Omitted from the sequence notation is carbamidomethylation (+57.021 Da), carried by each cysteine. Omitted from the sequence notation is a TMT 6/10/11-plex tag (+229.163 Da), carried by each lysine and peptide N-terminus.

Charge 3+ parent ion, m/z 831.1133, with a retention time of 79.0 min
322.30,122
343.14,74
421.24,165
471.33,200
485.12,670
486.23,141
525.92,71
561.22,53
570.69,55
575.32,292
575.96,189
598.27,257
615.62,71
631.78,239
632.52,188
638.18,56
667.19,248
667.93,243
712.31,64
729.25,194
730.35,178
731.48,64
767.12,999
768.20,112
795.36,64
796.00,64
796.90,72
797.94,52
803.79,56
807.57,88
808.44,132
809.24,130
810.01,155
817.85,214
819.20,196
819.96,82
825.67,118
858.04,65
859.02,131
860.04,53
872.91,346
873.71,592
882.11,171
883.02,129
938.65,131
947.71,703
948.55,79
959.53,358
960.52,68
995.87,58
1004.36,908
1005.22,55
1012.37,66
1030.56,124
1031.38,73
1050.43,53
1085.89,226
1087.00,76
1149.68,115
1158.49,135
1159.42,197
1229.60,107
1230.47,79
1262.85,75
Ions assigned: 322.30 y2+; 343.14 b1+; 471.33 b2+; 485.12 y3+; 486.23 y3+ iso1; 598.27 y4+; 631.78 b10++; 667.19 b11++; 729.25 y5+; 767.12 b13++; 807.57 b6-H2O+; 808.44 b6-NH3+ or b14-H2O++; 817.85 b14++; 872.91 b15-H2O++; 938.65 b16-H2O++; 947.71 b16++; 959.53 y7+; 960.52 y7+ iso1; 1004.36 b17++; 1012.37 y8-H2O+; 1030.56 y8+; 1031.38 y8+ iso1; 1050.43 b8+; 1085.89 b18++; 1149.68 b9+; 1158.49 y9+; 1159.42 b19++; 1229.60 y10+; 1230.47 y10+ iso1; 1262.85 b10+
Top hit: LQPGSLPQVLAQATEMLYM[+15.9949]R - 0.99
Cleavages seen: 14 of 19 | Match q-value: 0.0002 | Order not fixed by the main ion series: P3-Q8

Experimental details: Sample source (organism): Homo sapiens. Conditions of this sample: material: cell line lysate. Digest: trypsin. MS instrument: Orbitrap Fusion | fragmentation: CID. Expect fragment mass errors of up to 0.5 m/z.